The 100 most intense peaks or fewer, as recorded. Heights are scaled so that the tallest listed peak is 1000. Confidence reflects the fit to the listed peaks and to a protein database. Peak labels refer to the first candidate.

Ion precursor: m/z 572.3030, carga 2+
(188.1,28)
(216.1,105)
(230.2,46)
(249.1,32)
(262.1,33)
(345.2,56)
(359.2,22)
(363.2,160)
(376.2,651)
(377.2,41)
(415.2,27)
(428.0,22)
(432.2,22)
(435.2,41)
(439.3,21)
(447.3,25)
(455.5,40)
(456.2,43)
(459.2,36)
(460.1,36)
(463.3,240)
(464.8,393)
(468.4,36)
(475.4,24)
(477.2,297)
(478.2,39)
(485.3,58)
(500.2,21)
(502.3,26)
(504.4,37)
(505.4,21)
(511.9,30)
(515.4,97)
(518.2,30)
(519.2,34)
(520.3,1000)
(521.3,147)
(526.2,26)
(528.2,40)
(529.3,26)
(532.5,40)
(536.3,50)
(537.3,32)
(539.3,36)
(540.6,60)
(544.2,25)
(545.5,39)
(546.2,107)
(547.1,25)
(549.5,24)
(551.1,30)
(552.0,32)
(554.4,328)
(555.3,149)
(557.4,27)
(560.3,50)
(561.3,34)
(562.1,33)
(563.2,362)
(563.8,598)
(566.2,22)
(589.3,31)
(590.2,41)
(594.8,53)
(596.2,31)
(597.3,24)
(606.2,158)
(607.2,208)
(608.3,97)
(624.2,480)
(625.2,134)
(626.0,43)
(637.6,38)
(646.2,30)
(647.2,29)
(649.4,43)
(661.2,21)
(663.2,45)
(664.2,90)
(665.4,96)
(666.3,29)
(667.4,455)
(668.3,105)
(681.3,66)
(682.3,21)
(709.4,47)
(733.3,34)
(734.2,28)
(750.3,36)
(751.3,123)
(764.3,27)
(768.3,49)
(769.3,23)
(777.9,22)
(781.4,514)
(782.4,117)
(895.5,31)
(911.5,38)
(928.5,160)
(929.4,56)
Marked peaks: 188.1 [a2]; 216.1 [b2]; 345.2 [b3-H2O]; 363.2 [b3]; 376.2 [y1]; 377.2 [y1 M+1]; 459.2 [b4-H2O]; 463.3 [y2]; 464.8 [y6++]; 477.2 [b4]; 478.2 [b4 M+1]; 502.3 [y3-H2O]; 515.4 [y7++]; 520.3 [y3]; 521.3 [y3 M+1]; 563.2 [prec-H2O++]; 606.2 [b5-H2O]; 607.2 [b5-NH3]; 608.3 [b5-NH3 M+1]; 624.2 [b5]; 625.2 [b5 M+1]; 649.4 [y4-H2O]; 664.2 [b6-NH3]; 667.4 [y4]; 668.3 [y4 M+1]; 681.3 [b6]; 682.3 [b6 M+1]; 750.3 [b7-H2O]; 751.3 [b7-NH3]; 768.3 [b7]; 769.3 [b7 M+1]; 781.4 [y5]; 782.4 [y5 M+1]; 911.5 [y6-NH3]; 928.5 [y6]; 929.4 [y6 M+1]
Peptide candidates: {"NTFNFGSK[+229.1629]": "99%"}
Modified residues: a TMT 6/10/11-plex tag on K8 | Molecular formula: C49[13C]4H79N12[15N]O15 | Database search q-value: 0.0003 | Protein: E3 SUMO-protein ligase RanBP2 (RANBP2, P49792) | Position in protein: 1097-1104 | Observed mass: 1142.591 Da

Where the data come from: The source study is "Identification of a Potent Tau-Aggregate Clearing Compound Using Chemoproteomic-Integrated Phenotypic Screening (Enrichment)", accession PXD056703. Origin (species): Homo sapiens. Sample details: strain: SH-SY5Y; material: cell lysate; extract: streptavidin enrichment of probe-labelled proteins. Peptides were produced with trypsin as the protease. The fragmentation method was CID, and the measurements were made on Orbitrap Fusion Lumos. MS2 resolution: low (0.5 m/z tolerance).